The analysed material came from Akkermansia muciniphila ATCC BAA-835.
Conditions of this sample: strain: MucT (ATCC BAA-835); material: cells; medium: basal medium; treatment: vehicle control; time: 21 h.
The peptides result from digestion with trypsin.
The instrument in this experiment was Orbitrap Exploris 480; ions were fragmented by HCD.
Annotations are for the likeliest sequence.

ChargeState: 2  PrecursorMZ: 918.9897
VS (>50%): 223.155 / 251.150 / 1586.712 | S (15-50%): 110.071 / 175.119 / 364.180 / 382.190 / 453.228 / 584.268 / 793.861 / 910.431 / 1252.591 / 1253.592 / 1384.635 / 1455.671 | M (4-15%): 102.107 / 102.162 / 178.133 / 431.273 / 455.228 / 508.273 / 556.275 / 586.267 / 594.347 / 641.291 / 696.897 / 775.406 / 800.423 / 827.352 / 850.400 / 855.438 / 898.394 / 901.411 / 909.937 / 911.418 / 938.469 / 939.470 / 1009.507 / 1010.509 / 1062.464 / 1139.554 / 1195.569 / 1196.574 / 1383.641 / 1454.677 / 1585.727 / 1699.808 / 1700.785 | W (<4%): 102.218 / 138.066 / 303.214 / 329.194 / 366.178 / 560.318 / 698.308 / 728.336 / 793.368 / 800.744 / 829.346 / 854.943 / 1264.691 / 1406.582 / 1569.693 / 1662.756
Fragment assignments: 594.347 is y5, 1264.691 is y11, 696.897 is y12²⁺, 793.368 is b7, 110.071 is imm H
Candidates, best first:
* SLEDKGYSHLIGRPHK (prob. 0.90)
Mods: none
Theoretical neutral mass: 1835.9642 Da
Mass error: +0.3 ppm
Intensity explained: 7%
Bond coverage: 4 of 15
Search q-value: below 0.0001
Neutral mass: 1835.965 Da
Residues the ladder does not order: S1-D4, G6-Y7, S8-I11, G12-K16
Another precursor seems to contribute: HIMAMGGEAYSQEGAKR/2 at m/z 918.43, with 175.119 is y1, 251.150 is b2, 303.214 is y2, 382.190 is b3, 431.273 is y4, 453.228 is b4, 560.318 is y5, 584.268 is b5, 641.291 is b6, 698.308 is b7, 775.406 is y7, 827.352 is b8, 898.394 is b9, 938.469 is y8, 1009.507 is y9, 1195.569 is y11, 1252.591 is y12, 1454.677 is y14